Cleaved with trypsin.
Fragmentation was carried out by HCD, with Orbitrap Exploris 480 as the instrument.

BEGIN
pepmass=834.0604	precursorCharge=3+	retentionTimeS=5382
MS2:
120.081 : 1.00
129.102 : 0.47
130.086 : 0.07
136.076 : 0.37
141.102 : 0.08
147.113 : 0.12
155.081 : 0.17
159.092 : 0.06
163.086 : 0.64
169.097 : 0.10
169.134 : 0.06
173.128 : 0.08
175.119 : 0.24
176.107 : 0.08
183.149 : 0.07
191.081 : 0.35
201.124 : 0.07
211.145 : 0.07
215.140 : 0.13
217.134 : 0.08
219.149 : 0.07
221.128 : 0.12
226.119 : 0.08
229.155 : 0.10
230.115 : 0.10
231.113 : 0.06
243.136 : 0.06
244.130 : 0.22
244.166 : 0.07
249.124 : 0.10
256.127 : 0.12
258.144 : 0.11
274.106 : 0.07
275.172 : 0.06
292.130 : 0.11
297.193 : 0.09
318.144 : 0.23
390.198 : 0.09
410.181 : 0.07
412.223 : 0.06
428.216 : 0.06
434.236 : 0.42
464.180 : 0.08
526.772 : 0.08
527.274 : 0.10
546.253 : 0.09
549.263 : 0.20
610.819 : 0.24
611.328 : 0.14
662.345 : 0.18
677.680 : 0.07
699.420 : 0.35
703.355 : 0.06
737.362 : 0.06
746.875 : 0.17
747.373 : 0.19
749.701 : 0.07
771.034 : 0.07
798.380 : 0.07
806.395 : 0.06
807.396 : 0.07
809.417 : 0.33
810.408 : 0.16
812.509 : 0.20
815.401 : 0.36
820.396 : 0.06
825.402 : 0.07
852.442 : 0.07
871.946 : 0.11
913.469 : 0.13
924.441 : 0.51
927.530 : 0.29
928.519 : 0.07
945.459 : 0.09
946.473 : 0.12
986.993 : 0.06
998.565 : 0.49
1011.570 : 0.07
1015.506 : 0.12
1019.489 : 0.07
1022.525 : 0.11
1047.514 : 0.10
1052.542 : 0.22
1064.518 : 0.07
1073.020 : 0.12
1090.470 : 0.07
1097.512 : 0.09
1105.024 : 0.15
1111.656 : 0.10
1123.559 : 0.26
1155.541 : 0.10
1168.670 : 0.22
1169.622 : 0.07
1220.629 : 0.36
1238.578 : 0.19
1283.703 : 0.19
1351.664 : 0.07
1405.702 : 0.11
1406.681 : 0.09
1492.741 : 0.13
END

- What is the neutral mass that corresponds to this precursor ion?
  By the relation M = (m/z − 1.00728) × 3, M is 2499.159 Da.

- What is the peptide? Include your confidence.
  [Carbamyl]-FTDGFM[Oxidation]IHSGQPAKDFIDSATR
Certainty: high, 85%
Also possible: another sequence or form (very low, 15%)

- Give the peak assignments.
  {"120.08": "imm F", "141.10": "internal PA-CO", "163.09": "a1", "169.10": "internal PA", "175.12": "y1", "191.08": "b1", "226.12": "internal QP", "244.13": "internal KD", "274.11": "internal TDG", "292.13": "b2", "297.19": "internal PAK", "410.18": "internal HSGQ", "412.22": "internal PAKD", "434.24": "y4", "464.18": "b4", "526.77": "y9++", "527.27": "y9++ isotope", "549.26": "y5", "610.82": "y11++", "662.35": "y6", "703.36": "y13++", "746.88": "y14++", "747.37": "y14++ isotope", "806.40": "y15-H2O++", "809.42": "y7", "815.40": "y15++", "871.95": "y16++", "913.47": "y17-CH4SO++", "924.44": "y8", "945.46": "y17++", "1015.51": "y19-CH4SO++", "1047.51": "y19++", "1052.54": "y9", "1073.02": "y20-CH4SO++", "1105.02": "y20++", "1155.54": "y21++", "1220.63": "y11", "1405.70": "y13", "1492.74": "y14"}

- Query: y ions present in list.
  y1, y4, y5, y6, y7, y8, y9, y11, y13, y14, y15, y16, y17, y19, y20 and y21.

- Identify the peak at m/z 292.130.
  Peak at m/z 292.130, assigned b2: the first 2 residues (FT), charge 1+.

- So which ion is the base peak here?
  The peak at m/z 120.081 belongs to imm F, i.e. the immonium ion of phenylalanine.